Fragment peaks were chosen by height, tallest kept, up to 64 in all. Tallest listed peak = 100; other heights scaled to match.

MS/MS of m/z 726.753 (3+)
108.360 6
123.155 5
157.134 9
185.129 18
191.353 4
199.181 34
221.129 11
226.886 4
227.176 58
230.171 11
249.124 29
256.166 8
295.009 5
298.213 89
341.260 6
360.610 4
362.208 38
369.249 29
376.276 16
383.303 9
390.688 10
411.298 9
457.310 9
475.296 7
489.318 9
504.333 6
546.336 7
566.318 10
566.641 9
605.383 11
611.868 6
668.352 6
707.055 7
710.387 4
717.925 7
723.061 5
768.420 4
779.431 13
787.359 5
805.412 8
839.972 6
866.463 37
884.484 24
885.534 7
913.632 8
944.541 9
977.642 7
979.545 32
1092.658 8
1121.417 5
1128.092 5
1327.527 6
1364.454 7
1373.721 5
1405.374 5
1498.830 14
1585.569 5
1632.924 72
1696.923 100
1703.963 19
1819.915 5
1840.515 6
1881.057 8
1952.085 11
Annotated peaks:
376.276 → y1
489.318 → y4²⁺
546.336 → y5²⁺
611.868 → y6²⁺
1498.830 → y8
1696.923 → y10
884.484 → y11²⁺
1881.057 → y12
1952.085 → y13
227.176 → b2
298.213 → b3
411.298 → b4
913.632 → y4-CH4SO
1632.924 → y10-CH4SO
839.972 → y10-H2O²⁺
1703.963 → y11-CH4SO
199.181 → a2
383.303 → a4
157.134 → internal LA-CO
185.129 → internal LA
221.129 → internal TF-CO
249.124 → internal TF
256.166 → internal ALA
369.249 → internal LALA
230.171 → cleaved tag
Assignment: ILALAPTFEMNPM[Oxidation]K[TMT6plex]K[TMT6plex] (95%)
Modified residues: oxidation on M13, a TMT 6/10/11-plex tag on K14 and a TMT 6/10/11-plex tag on K15 | Calculated mass: 2177.2358 Da | Bond coverage: 9 of 14 | Protein match: Contactin-1 (Cntn1, P12960) | Location: 408-422 | Organism: Mus musculus | Neutral mass: 2177.237 Da | Residues the ladder does not order: P6-T7, F8-E9, P12-K14

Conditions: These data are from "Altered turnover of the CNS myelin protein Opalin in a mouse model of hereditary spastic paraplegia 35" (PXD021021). Taxonomy: Mus musculus. Experimental condition: material: brain myelin; mixed conditions: wild type and FA2H knockout at 6, 13 and 17 months. Proteolytic enzyme: trypsin. Run on LTQ Orbitrap Velos. Where isotope peaks gave a fragment's charge, it was converted to its singly charged m/z.